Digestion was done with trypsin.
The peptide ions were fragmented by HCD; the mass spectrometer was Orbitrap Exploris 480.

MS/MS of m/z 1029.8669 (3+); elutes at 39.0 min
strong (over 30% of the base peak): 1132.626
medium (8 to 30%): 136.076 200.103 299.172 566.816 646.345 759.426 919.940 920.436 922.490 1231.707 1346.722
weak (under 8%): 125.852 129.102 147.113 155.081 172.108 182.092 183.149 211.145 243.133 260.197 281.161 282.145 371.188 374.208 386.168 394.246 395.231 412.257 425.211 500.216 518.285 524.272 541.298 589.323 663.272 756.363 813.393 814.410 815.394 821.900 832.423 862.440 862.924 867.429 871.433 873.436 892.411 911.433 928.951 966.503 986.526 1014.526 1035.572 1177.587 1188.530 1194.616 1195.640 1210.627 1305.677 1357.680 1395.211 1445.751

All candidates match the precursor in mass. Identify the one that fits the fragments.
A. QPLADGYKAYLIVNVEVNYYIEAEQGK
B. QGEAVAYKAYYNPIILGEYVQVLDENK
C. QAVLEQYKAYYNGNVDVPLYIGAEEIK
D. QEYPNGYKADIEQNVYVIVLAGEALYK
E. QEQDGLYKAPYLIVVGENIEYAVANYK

QAVLEQYKAYYNGNVDVPLYIGAEEIK, option C.

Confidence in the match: 99%
Assignments: y1 147.113 | y2 260.197 | y4 518.285 | y5 589.323 | y6 646.345 | y7 759.426 | y8 922.490 | y9 1035.572 | y10 1132.626 | y10++ 566.816 | y11 1231.707 | y12 1346.722 | y24++ 1395.211 | b2 200.103 | b3 299.172 | b4 412.257 | b5 541.298 | b7 832.423 | b10 1194.616 | b11 1357.680 | b14++ 821.900 | b15++ 871.433 | b16++ 928.951 | y1-H2O 129.102 | b2-H2O 182.092 | b3-H2O 281.161 | b3-NH3 282.145 | b4-H2O 394.246 | b4-NH3 395.231 | b5-NH3 524.272 | b7-H2O 814.410 | b7-NH3 815.394 | b9-NH3 1014.526 | b10-NH3 1177.587 | b13-NH3++ 756.363 | b14-NH3++ 813.393 | b15-NH3++ 862.924 | b16-H2O++ 919.940 | b16-NH3++ 920.436 | a2 172.108 | internal PL-CO 183.149 | internal PL 211.145 | internal LE 243.133 | internal PLY 374.208 | internal GNVD 386.168 | Y immonium 136.076